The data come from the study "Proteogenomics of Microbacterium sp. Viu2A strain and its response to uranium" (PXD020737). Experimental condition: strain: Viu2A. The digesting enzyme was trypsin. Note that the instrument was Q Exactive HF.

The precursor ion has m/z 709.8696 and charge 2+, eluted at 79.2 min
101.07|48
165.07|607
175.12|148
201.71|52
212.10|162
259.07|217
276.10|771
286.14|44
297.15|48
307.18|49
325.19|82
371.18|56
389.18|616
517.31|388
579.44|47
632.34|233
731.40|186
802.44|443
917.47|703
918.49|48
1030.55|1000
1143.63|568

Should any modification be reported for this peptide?
Yes - oxidation on M1.

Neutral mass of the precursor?
The expression (m/z − 1.00728) × 2 evaluates to 1417.725 Da.

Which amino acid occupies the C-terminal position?
Arginine [R].

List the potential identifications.
M[Oxidation]QILDAVDAASLR
Chance of being right: 99%

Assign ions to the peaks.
[(101.07, "imm. Q"), (175.12, "y(1)"), (212.10, "b(2)-CH4SO"), (259.07, "b(2)-NH3"), (276.10, "b(2)"), (286.14, "int(DAV)"), (325.19, "b(3)-CH4SO"), (371.18, "b(3)-H2O"), (389.18, "b(3)"), (517.31, "y(5)"), (632.34, "y(6)"), (731.40, "y(7)"), (802.44, "y(8)"), (917.47, "y(9)"), (1030.55, "y(10)"), (1143.63, "y(11)")]

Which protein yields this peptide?
Large ribosomal subunit protein bL19 (rplS, A0A4Y4B2M0, Microbacterium maritypicum), residues 7 to 19.